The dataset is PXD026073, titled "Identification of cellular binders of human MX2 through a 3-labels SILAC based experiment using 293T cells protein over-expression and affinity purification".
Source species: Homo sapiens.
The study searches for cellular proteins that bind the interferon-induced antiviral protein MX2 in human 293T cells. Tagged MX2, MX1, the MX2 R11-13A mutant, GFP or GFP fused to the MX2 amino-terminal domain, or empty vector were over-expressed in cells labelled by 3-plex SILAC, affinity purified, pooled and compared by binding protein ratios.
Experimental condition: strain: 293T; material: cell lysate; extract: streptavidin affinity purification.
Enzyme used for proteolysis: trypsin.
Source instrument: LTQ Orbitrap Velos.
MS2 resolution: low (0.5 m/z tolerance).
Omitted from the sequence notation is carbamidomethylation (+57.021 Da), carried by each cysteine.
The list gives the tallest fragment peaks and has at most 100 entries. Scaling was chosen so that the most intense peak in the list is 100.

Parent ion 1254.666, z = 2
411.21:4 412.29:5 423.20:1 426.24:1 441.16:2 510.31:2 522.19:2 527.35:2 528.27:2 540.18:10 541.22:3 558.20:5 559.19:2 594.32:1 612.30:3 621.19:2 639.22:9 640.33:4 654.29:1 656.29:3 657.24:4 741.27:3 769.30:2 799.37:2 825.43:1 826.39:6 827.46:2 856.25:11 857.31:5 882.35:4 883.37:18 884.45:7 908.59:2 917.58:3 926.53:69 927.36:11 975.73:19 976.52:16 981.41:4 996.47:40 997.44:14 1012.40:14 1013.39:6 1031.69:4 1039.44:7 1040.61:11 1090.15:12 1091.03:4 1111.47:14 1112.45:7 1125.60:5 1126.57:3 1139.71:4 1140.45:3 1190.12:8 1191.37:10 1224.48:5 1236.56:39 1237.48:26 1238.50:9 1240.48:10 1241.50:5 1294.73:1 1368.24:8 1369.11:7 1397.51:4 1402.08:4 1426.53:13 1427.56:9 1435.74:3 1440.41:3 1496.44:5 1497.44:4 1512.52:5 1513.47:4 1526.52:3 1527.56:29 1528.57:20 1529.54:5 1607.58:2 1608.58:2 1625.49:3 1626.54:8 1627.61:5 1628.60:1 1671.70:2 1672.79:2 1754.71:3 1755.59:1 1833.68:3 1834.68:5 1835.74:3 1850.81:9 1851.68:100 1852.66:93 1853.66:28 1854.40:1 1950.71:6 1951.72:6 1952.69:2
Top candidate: ETVVEVPQVTWEDIGGLEDVK[Label:2H(4)]R[Label:13C(6)]
Match confidence: 0.99
PTMs: a SILAC label on K21 and a heavy SILAC label on R22
Calculated mass: 2507.3153 Da
Intensity explained: 53%
Cleavages seen: 17 of 21
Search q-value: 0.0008
From protein: Transitional endoplasmic reticulum ATPase (VCP, P55072)
Ion assignments: 412.29 y3 | 540.18 b5-H2O | 541.22 b5-H2O 13C | 558.20 b5 | 559.19 b5 13C | 639.22 y5-NH3 or b6-H2O | 656.29 y5 | 657.24 b6 | 769.30 y6 | 826.39 y7 | 827.46 y7 13C | 882.35 b8 | 883.37 y8 | 884.45 y8 13C | 926.53 y16++ | 975.73 y17++ | 981.41 b9 | 996.47 y9 | 997.44 y9 13C | 1040.61 y18++ | 1090.15 y19++ | 1111.47 y10 | 1112.45 y10 13C | 1190.12 y21++ | 1240.48 y11 | 1241.50 y11 13C | 1397.51 b12 | 1426.53 y12 | 1427.56 y12 13C | 1512.52 b13 | 1513.47 b13 13C | 1527.56 y13 | 1528.57 y13 13C | 1607.58 b14-H2O | 1625.49 b14 | 1754.71 y15 | 1755.59 y15 13C | 1833.68 y16-H2O | 1851.68 y16